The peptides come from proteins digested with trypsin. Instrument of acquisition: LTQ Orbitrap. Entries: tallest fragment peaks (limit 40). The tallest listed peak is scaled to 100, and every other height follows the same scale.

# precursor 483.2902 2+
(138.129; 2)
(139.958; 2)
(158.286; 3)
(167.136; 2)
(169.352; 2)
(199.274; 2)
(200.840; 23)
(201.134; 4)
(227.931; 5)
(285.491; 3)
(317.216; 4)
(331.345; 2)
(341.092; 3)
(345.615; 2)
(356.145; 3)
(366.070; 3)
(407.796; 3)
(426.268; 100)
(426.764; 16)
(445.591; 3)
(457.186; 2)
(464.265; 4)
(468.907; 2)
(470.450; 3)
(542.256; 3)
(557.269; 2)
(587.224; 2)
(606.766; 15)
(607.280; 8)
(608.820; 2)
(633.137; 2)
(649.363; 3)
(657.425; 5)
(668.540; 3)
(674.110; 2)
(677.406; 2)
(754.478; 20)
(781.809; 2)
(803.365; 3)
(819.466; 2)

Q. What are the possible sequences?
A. GGPPGLGIGLK (99%)

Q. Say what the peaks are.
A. 317.22 y3 | 426.27 y9 2+ | 649.36 b8 | 657.43 y7 | 754.48 y8 | 819.47 b10